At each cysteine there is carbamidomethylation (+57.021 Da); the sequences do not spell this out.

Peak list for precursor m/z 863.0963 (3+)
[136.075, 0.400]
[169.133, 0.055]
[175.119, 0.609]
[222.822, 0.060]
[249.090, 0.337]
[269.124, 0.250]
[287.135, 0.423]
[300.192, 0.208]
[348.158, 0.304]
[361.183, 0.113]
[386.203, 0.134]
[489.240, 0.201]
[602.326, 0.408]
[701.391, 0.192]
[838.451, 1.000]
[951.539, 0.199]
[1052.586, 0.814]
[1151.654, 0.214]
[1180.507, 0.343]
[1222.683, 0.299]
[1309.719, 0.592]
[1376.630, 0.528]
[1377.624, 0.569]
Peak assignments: y1 +R at 175.12, y3 +GE at 361.18, y4 +Q at 489.24, y5 +L at 602.33, y6 +V at 701.39, y7 +H at 838.45, y8 +I at 951.54, y9 +T at 1052.59, y10 +V at 1151.65, y11 +A at 1222.68, y12 +S at 1309.72, b3 +ASQ at 287.14, b4 +V at 386.20, b3-H2O at 269.12
Rank 1: ASQVFSTAEDNQSAVTIHVLQGER
Confidence: confident, 99%
Lower-ranked matches: none
Modified residues: none; Molecular formula: C109H175N33O40; Precursor mass error: -0.1 ppm; Explained intensity: 66%; Cleavages seen: 13 of 23; Observed mass: 2586.267 Da

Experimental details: Digested with trypsin. Run on Q Exactive.